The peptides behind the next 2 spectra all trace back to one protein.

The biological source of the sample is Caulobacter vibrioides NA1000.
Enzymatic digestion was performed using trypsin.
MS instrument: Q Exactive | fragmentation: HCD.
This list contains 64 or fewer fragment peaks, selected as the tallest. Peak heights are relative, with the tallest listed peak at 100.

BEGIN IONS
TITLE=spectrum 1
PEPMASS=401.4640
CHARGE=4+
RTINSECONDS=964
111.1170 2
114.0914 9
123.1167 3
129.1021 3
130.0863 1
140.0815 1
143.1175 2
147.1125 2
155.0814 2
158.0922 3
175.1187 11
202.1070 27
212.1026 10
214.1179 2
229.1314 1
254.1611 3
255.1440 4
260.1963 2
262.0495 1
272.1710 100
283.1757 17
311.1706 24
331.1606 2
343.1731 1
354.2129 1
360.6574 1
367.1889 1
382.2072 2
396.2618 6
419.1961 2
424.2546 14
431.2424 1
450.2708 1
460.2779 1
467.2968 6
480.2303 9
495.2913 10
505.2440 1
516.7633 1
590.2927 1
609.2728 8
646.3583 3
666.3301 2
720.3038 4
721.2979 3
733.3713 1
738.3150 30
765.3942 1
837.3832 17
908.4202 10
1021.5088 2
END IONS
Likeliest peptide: PGGVLAVEEHRADPR
Match probability: 0.99
Fragment ions: 155.0814 b2 | 158.0922 y1-17 | 175.1187 y1 | 212.1026 b3 | 214.1179 int(GGV) | 254.1611 y2-18 | 255.1440 y2-17 | 272.1710 y2 | 283.1757 a4 | 311.1706 b4 | 343.1731 int(RAD) | 396.2618 a5 | 424.2546 b5 | 467.2968 a6 | 480.2303 int(HRAD) | 495.2913 b6 | 505.2440 y8^2 | 590.2927 y10^2

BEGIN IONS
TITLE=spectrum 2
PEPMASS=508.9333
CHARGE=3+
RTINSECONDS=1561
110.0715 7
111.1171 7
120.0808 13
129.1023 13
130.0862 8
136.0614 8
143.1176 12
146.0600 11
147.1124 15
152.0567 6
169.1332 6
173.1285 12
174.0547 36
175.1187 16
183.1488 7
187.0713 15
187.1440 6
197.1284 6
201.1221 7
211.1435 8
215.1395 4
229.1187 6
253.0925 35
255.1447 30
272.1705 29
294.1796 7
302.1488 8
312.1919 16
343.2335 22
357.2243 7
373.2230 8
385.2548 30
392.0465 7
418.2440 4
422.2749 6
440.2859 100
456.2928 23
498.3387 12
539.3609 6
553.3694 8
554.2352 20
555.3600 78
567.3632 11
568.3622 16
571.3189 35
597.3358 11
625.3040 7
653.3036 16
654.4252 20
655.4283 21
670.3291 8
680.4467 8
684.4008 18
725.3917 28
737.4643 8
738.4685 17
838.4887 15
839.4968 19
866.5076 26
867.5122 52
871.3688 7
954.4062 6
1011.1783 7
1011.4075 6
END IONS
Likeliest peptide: DHPFGVW(+31.99)TLPPVK
Match probability: 0.90
Fragment ions: 110.0715 imm H | 120.0808 imm F | 129.1023 y1-18 | 130.0862 y1-17 | 147.1124 y1 | 253.0925 b2 | 294.1796 int(PPV) | 302.1488 int(PFG) | 312.1919 int(TLP) | 343.2335 y3 | 422.2749 y4-18 | 440.2859 y4 | 553.3694 y5 | 554.2352 b5 | 625.3040 a6 | 653.3036 b6 | 871.3688 b7 | 954.4062 b8-18

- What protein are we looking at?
  Methyltransferase (CCNA_02340, A0A0H3CA74).

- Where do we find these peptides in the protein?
  PGGVLAVEEHRADPR (177-191), DHPFGVWTLPPVK (233-245).

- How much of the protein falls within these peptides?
  Covered: 28 of 280 residues = 10%.